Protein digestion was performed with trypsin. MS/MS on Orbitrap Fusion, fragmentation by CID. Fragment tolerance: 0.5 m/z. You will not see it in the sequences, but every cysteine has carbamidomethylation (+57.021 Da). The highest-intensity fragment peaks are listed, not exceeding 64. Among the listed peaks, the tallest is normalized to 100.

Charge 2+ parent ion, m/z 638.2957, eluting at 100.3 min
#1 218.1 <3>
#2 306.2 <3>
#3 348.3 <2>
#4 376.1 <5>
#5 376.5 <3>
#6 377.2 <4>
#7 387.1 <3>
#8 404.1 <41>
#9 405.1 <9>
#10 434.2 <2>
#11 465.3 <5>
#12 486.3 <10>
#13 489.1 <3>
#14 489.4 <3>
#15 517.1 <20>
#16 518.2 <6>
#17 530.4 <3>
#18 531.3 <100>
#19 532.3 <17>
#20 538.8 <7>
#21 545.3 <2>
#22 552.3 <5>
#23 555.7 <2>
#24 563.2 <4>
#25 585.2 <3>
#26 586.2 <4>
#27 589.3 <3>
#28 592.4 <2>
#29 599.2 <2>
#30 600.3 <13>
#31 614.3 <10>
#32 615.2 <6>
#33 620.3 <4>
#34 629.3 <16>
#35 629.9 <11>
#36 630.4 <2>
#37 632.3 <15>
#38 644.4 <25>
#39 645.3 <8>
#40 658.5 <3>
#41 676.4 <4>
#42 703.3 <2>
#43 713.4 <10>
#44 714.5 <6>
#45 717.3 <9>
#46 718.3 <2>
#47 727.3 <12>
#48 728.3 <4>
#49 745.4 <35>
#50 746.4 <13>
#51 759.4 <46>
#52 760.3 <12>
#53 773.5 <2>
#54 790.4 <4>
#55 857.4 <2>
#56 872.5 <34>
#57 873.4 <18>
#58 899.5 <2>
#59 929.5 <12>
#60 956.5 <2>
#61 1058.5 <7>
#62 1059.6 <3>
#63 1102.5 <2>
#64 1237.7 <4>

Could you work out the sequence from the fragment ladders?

The neutral mass calculated from the precursor m/z 638.2957 and charge 2+ is 1274.577 Da.

y ladder from the C-terminus, baseline water + proton = 19.018:
y2 306.2: +287.2 = a gap that fits M + R, or T + W (order open)
y3 434.2: +128.0 = K/Q
y4 531.3: +97.1 = P
y5 644.4: +113.1 = L/I
y6 759.4: +115.0 = D
y7 872.5: +113.1 = L/I
y8 1058.5: +186.0 = W
The whole peptide (MH+) lies 217.1 above the last y ion, matching a gap that fits C(+57.02) + G (order open)

Starting from a proton (1.007), the b series reads from the N-terminus:
b2 218.1: +217.1 = a gap that fits C(+57.02) + G (order open)
b3 404.1: +186.0 = W
b4 517.1: +113.0 = L/I
b5 632.3: +115.2 = D
b6 745.4: +113.1 = L/I

Reading, N- to C-terminus: [gap 217.1]WLDLP(K/Q)[gap 287.2] (unresolved stretches are given as masses). I and L are not distinguished.

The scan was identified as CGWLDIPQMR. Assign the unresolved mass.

- C(+57.02)G: calculated 217.052, observed 217.1
- MR: calculated 287.142, observed 287.2
Peptide mass: 1274.590 Da (calculated).

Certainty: 99%
Peak identities:
- 531.3: y4
- 759.4: y6
- 404.1: b3
- 745.4: b6
- 872.5: y7
- 644.4: y5
- 517.1: b4
- 873.4: y7 iso1
- 532.3: y4 iso1
- 629.3: parent-H2O++
- 632.3: b5
- 746.4: b6 iso1
- 727.3: b6-H2O
- 760.3: y6 iso1
- 614.3: b5-H2O
- 717.3: a6
- 405.1: b3 iso1
- 645.3: y5 iso1
- 1058.5: y8
- 518.2: b4 iso1
- 376.1: a3
- 728.3: b6-H2O iso1
- 489.4: a4
- 218.1: b2
- 306.2: y2
- 1059.6: y8 iso1
- 434.2: y3